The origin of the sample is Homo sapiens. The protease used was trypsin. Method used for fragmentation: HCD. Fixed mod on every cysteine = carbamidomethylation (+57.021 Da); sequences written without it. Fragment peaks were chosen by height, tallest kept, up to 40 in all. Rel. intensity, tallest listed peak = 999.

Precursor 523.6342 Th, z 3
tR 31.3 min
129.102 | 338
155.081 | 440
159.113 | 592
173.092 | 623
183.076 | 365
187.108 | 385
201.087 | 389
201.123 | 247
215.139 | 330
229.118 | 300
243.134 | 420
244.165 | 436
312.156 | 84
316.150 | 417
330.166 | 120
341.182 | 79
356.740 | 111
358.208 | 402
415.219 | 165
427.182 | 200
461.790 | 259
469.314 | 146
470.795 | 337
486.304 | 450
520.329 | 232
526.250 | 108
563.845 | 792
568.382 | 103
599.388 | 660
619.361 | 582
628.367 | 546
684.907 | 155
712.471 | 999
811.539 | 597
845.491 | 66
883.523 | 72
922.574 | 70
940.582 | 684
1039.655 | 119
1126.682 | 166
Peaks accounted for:
129.102 → y(1)-H2O
159.113 → SV-CO internal
173.092 → a(2)
183.076 → b(2)-H2O
187.108 → SV internal
201.087 → b(2)
201.123 → VE-CO internal
215.139 → LE-CO internal
229.118 → VE internal
243.134 → LE internal
244.165 → y(2)
312.156 → LES-H2O internal
316.150 → ESV internal
330.166 → LES internal
341.182 → y(3)-NH3
356.740 → y(6)^2
358.208 → y(3)
415.219 → SVEV internal
461.790 → y(8)-H2O^2
469.314 → LIKN internal
470.795 → y(8)^2
486.304 → y(4)
520.329 → y(9)^2
563.845 → y(10)^2
599.388 → y(5)
619.361 → y(11)-H2O^2
628.367 → y(11)^2
684.907 → y(12)^2
712.471 → y(6)
811.539 → y(7)
922.574 → y(8)-H2O
940.582 → y(8)
1039.655 → y(9)
1126.682 → y(10)
Hits: {"EALESVEVLIKNPK": 0.99}
Formula: C70H121N17O23; Calculated mass: 1567.8821 Da; Precursor error: -0.9 ppm; Taxon: Homo sapiens; Observed mass: 1567.881 Da; Order not shown by the fragments: E1-A2, P13-K14